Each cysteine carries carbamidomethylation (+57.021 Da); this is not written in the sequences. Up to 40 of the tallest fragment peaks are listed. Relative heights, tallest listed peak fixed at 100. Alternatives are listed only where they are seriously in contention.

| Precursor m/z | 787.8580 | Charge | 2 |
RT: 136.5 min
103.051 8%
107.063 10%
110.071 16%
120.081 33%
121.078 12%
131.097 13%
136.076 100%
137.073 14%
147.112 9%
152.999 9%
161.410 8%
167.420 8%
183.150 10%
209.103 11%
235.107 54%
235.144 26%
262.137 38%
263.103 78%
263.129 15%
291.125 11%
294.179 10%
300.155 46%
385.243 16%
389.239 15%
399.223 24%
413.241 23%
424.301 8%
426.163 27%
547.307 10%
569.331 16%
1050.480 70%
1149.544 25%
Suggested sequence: DFYVGECSEVLEK
Conf.: 90%
PTMs: only the fixed ones
Formula: C69H103N15O25S
Mass error: +2.8 ppm
Bond coverage: 5 of 12
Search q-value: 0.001
Species: Physcomitrium patens
Residues the ladder does not order: D1-F2, G5-V10, L11-E12
Assignments: 136.076 -> imm Y | 263.103 -> b2 | 1050.480 -> y9 | 235.107 -> a2 | 120.081 -> imm F | 426.163 -> b3 | 1149.544 -> y10 | 389.239 -> y3 | 147.112 -> y1

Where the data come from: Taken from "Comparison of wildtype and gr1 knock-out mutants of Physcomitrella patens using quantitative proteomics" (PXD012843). In terms of species, the sample is from Physcomitrium patens. Conditions of this sample: material: protonema; treatment: low light; mixed genotypes: wild type background (plastid roGFP2 sensor line) and gr1 knockout. The peptides come from proteins digested with trypsin. Spectra were acquired by HCD fragmentation; the instrument was Q Exactive.